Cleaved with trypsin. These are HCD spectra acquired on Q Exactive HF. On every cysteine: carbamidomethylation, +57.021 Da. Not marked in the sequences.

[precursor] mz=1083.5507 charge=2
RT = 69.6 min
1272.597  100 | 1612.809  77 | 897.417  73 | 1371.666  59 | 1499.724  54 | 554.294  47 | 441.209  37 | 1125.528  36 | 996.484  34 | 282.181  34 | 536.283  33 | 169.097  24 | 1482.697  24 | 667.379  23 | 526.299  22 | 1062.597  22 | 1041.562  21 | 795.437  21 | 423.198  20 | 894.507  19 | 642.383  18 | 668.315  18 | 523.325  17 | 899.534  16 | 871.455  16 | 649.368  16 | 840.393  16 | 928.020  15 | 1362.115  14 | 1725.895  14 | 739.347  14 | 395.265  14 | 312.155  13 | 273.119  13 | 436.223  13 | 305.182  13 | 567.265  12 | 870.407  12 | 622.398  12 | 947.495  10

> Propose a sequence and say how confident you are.
AGGSPAILQVFEVGTATMMSAK, 99%

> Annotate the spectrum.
{"1272.60": "y12", "1612.81": "y15", "897.42": "y9", "1371.67": "y13", "1499.72": "y14", "554.29": "b7", "441.21": "b6", "1125.53": "y11", "996.48": "y10", "282.18": "internal-PAI", "536.28": "b7-H2O", "169.10": "internal-PA", "1482.70": "y14-NH3", "667.38": "b8", "526.30": "a7", "795.44": "b9", "423.20": "b6-H2O", "894.51": "b10", "668.32": "y6", "523.33": "internal-PAILQ", "649.37": "b8-H2O", "840.39": "y8", "1725.90": "y16", "739.35": "y7", "395.27": "internal-PAIL", "273.12": "b4", "436.22": "y4", "305.18": "y3", "567.27": "y5", "947.50": "y18²⁺"}

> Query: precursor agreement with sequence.
Theory gives m/z 1083.5503; the error is then +0.4 ppm.